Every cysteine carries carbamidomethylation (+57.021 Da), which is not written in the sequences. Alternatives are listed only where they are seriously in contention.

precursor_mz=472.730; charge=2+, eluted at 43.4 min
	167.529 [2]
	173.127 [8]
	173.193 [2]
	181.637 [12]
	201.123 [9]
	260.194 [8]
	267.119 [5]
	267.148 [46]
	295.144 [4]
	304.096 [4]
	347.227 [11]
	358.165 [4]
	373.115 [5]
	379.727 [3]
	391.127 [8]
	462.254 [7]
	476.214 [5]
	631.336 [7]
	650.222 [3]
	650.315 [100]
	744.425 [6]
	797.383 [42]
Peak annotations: 260.19 is y2; 347.23 is y3; 462.25 is y4; 650.32 is y6; 797.38 is y7; 295.14 is b2; 267.15 is a2; 173.13 is int(SL-CO); 201.12 is int(SL); 304.10 is int(GMD); 391.13 is int(GMDS)
Possible peptides:
#1 FFGMDSLK (very strong)
Calculated monoisotopic mass: 943.4473 Da
Matched intensity: 82%
Cleavages seen: 5 of 7
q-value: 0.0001
Species: Saccharomyces cerevisiae
Measured neutral mass: 943.445 Da

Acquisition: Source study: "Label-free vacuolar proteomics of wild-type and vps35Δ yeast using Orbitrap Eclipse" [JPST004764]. The sample was prepared from Saccharomyces cerevisiae. Recorded for this sample: strain: BY4741; material: isolated vacuoles; genotype: vps35 deletion; time: stationary phase. The peptides result from digestion with trypsin. These are HCD spectra acquired on Orbitrap Eclipse.